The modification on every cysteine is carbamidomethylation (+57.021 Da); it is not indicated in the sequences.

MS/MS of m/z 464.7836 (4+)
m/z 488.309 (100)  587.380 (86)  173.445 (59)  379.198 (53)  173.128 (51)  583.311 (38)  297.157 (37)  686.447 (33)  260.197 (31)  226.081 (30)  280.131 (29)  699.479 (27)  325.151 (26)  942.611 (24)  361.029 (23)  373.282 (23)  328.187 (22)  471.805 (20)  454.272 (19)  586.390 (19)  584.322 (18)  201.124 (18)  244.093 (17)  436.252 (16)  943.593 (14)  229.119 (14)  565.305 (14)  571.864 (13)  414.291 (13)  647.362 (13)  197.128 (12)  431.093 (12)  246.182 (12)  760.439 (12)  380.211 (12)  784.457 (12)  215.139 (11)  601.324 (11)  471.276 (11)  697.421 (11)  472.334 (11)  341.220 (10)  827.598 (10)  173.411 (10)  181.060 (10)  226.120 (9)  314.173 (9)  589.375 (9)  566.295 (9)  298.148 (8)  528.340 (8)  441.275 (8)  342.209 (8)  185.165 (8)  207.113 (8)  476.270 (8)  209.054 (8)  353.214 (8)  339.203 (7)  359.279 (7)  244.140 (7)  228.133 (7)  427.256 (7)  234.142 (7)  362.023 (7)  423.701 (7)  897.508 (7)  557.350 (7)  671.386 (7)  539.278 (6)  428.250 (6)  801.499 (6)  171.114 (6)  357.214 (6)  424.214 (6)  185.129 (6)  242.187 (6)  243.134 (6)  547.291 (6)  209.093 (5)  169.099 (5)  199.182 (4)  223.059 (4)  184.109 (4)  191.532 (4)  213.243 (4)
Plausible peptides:
  ELKTEISIDKINLLVK (near certain)
Matched intensity: 18%
Bond coverage: 9 of 15
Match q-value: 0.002
Species: Fusobacterium nucleatum
Neutral mass: 1855.105 Da
Stretches of unproven order: E1-L2, K3-E5, N12-L14, V15-K16
Peak labels: 246.182 = y2, 586.390 = y5, 699.479 = y6, 414.291 = y7(2+), 942.611 = y8, 471.805 = y8(2+), 528.340 = y9(2+), 571.864 = y10(2+), 243.134 = b2, 601.324 = b5, 353.214 = b3-H2O, 454.272 = b4-H2O, 228.133 = b4-NH3(2+), 583.311 = b5-H2O, 897.508 = b8-NH3, 215.139 = a2

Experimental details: The analysed material came from Fusobacterium nucleatum subsp. nucleatum ATCC 23726. The sample: strain: ATCC 23726. The protease here was trypsin. MS/MS on Orbitrap Fusion, fragmentation by HCD.